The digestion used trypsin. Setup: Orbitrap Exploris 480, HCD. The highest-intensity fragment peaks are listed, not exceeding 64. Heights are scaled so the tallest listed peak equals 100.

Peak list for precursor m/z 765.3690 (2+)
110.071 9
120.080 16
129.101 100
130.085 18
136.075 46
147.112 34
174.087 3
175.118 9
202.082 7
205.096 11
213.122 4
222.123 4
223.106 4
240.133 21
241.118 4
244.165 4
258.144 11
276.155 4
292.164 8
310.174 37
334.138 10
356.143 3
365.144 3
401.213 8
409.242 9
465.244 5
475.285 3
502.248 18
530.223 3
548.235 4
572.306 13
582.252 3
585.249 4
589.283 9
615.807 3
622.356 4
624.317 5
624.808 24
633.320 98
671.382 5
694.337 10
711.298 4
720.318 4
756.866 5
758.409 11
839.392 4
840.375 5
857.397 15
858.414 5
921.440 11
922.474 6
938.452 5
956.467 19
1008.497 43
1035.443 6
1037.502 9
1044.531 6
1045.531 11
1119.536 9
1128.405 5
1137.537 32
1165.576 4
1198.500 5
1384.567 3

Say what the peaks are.
- y1, 147.112
- y4, 475.285
- y5, 622.356
- y7, 922.474
- y8, 1037.502
- b2, 202.082
- b3, 365.144
- b9 2+, 585.249
- y1-H2O, 129.101
- y1-NH3, 130.085
- a2, 174.087
- immonium H, 110.071
- immonium F, 120.080
- immonium Y, 136.075

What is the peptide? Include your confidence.
NSYKDYHFNTLK, probability 0.99